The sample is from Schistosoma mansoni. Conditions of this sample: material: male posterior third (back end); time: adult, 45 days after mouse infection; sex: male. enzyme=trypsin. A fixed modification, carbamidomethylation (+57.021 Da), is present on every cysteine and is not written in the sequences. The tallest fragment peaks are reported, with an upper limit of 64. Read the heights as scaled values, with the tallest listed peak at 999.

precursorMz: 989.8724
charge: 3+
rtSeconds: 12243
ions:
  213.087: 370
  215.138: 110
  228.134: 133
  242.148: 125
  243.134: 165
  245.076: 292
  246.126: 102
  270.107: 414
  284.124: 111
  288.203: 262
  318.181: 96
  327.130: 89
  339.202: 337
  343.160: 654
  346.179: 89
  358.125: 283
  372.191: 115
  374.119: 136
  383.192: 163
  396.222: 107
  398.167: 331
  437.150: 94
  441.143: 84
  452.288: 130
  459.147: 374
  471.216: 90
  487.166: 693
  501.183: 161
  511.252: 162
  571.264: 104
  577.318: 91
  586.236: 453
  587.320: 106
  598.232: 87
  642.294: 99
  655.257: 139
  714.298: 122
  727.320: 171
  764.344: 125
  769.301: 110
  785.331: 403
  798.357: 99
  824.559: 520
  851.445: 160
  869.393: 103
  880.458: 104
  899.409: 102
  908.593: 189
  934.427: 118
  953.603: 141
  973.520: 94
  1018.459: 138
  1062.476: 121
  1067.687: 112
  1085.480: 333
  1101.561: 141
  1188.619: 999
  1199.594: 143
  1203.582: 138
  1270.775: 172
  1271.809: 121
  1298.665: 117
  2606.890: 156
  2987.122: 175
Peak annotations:
824.559 y7
953.603 y8 +E
1270.775 y11 +GFI
727.320 b6
798.357 b7 +A
869.393 b8 +A
1085.480 b10-H2O
Call: TVM[Oxidation]NHQAAFSLVGPDLGFIEPLQLLLK - tentative